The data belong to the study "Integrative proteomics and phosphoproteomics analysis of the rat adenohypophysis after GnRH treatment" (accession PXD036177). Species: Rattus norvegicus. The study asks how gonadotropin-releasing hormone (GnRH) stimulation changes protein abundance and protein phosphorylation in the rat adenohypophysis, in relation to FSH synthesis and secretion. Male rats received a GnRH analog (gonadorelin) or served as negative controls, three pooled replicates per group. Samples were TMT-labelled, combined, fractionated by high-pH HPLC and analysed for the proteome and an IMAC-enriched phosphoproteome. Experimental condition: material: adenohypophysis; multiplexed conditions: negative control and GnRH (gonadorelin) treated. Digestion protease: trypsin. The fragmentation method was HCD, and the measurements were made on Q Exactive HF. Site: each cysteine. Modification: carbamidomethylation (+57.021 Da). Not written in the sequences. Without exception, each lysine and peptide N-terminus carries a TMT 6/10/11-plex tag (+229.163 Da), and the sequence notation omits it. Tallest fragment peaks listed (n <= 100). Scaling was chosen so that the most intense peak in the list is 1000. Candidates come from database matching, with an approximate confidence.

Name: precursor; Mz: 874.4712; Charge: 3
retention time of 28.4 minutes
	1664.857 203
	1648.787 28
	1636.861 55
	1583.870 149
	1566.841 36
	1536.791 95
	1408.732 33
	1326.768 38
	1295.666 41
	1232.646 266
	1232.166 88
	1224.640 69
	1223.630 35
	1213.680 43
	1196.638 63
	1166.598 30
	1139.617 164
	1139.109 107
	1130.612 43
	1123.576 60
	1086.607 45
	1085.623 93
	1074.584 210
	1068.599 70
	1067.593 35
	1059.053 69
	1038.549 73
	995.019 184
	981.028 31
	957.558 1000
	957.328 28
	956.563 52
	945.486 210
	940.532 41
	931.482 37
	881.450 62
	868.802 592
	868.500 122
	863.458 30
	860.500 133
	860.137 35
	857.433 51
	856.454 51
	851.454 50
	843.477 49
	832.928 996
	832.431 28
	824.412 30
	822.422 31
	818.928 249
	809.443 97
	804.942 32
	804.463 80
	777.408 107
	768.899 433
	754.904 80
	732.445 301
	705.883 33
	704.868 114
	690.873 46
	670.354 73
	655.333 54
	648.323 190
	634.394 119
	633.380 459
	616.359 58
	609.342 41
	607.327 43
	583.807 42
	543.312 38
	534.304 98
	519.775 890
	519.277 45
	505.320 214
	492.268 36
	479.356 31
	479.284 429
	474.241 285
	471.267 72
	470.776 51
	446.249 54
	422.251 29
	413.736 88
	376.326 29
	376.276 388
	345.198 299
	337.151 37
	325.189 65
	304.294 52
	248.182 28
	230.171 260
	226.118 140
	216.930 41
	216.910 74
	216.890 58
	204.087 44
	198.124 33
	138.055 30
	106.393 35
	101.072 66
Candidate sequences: {"DEPVRPDQELQQPQVQEK": 0.99}
Calculated mass: 2620.3862 Da; Error: +2.1 ppm; Share of listed intensity explained: 80%; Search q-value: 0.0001; From protein: TP53-binding protein 1 (Tp53bp1, F1M842); Residues: 841-858; Protein's organism: Rattus norvegicus; Residues whose order the peaks leave open: P3-V4, P6-D7
Fragment matches:
Imm-Q: 101.07
internal QP-CO: 198.12
internal QP: 226.12
cleaved tag: 230.17
internal PQV: 325.19
b1: 345.20
y1: 376.28
b5^2: 413.74
y5-NH3^2: 422.25
a2: 446.25
y6-NH3^2: 470.78
b2: 474.24
y6^2: 479.28
y2: 505.32
b7^2: 519.78
y7-H2O^2: 534.30
y7^2: 543.31
b8^2: 583.81
y3-NH3: 616.36
y3: 633.38
b9^2: 648.32
b4: 670.35
b10^2: 704.87
y4: 732.45
b11^2: 768.90
b5-NH3: 809.44
b12-NH3^2: 824.41
b12^2: 832.93
y5-NH3: 843.48
y5: 860.50
parent-NH3^3: 868.80
b13^2: 881.45
y6-NH3: 940.53
b14^2: 945.49
y6: 957.56
b15^2: 995.02
b7: 1038.55
b16^2: 1059.05
y7-H2O: 1067.59
y7-NH3: 1068.60
y16^2: 1074.58
y7: 1085.62
b17^2: 1123.58
y17-NH3^2: 1130.61
y17^2: 1139.11
y17^2 iso1: 1139.62
b8: 1166.60
y8-NH3: 1196.64
y8: 1213.68
y9: 1326.77
b10: 1408.73
b11: 1536.79
y11-NH3: 1566.84
y11: 1583.87
a12: 1636.86
b12: 1664.86